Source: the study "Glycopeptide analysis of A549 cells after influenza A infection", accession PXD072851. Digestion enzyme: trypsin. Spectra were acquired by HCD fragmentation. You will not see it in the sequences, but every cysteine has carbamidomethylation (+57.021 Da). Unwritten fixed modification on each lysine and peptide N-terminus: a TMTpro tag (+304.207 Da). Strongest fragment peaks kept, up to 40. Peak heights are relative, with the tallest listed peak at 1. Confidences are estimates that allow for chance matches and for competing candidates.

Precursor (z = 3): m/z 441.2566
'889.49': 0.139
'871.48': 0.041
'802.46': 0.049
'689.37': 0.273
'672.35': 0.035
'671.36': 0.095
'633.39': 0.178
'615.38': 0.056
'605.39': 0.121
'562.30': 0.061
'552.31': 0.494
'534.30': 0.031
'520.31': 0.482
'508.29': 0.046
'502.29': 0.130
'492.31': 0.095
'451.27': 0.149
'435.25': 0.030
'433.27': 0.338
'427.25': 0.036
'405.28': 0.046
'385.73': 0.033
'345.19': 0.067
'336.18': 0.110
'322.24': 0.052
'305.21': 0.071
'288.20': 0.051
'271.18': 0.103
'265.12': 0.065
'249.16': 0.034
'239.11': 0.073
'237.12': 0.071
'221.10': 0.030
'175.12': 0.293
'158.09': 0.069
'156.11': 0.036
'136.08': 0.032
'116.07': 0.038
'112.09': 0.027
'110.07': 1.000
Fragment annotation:
- imm(H), 110.07
- imm(R-17), 112.09
- imm(Y), 136.08
- y1-17, 158.09
- y1, 175.12
- internal HT-18, 221.10
- internal TY-28, 237.12
- internal HT, 239.11
- internal TY, 265.12
- y2-17, 271.18
- y2, 288.20
- whole tag, 305.21
- y5-18(2+), 336.18
- y5(2+), 345.19
- b4(2+), 385.73
- a1, 405.28
- b5-18(2+), 427.25
- b1, 433.27
- precursor-18(3+), 435.25
- y3, 451.27
- a2, 492.31
- b2-18, 502.29
- b2, 520.31
- y4-18, 534.30
- y4, 552.31
- a3, 605.39
- b3-18, 615.38
- b3, 633.39
- y5-18, 671.36
- y5-17, 672.35
- y5, 689.37
- y6, 802.46
- y7, 889.49
Proposed peptide: QSLHTYLR
ID confidence: firm, 99%
Mods: only the fixed ones
Theoretical neutral mass: 1320.7475 Da
Precursor mass error: +0.4 ppm
Explained intensity: 94%
Bond coverage: 7 of 7
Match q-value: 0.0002
Organism: Homo sapiens
Neutral mass: 1320.748 Da
Order not shown by the fragments: none